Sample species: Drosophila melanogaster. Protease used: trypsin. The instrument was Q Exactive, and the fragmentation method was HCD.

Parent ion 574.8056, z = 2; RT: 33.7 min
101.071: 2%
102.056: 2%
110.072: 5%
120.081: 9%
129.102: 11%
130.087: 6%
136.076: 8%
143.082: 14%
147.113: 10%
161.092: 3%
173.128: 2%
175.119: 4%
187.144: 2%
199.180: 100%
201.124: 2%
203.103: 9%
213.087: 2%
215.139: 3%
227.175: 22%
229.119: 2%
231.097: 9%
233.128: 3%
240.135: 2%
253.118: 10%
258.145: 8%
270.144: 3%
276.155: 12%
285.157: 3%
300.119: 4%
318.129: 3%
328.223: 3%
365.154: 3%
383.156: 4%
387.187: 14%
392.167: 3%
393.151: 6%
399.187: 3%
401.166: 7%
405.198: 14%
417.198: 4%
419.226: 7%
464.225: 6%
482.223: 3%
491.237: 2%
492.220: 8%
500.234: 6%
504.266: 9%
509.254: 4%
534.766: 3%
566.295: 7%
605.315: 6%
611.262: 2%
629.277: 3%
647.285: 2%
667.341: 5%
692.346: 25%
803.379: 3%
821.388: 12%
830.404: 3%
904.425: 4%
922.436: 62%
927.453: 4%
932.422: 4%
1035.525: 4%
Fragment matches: 102.056 -> imm E, 129.102 -> y1-H2O, 130.087 -> y1-NH3, 147.113 -> y1, 173.128 -> internal TV-CO, 187.144 -> internal IT-CO, 199.180 -> a2, 201.124 -> internal TV, 203.103 -> internal TE-CO, 213.087 -> internal TE-H2O, 215.139 -> internal IT, 227.175 -> b2, 229.119 -> internal VE, 231.097 -> internal TE, 258.145 -> y2-H2O, 276.155 -> y2, 300.119 -> internal TES-H2O, 318.129 -> internal TES, 328.223 -> b3, 387.187 -> y3-H2O, 405.198 -> y3, 417.198 -> internal ESTV, 504.266 -> y4, 509.254 -> y9-H2O^2+, 566.295 -> precursor-NH3^2+, 605.315 -> y5, 692.346 -> y6, 803.379 -> y7-H2O, 821.388 -> y7, 904.425 -> y8-H2O, 922.436 -> y8, 1035.525 -> y9
Top hit: LITESTVEEK
Confidence: 99%
PTMs: none
Chemical formula: C49H85N11O20
Backbone bonds with an ion: 9 of 9
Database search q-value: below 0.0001
Source protein: Chromatin-remodeling complex ATPase chain Iswi (Iswi, Q24368)
Location: 555-564
Taxon: Drosophila melanogaster
Residues whose order the peaks leave open: none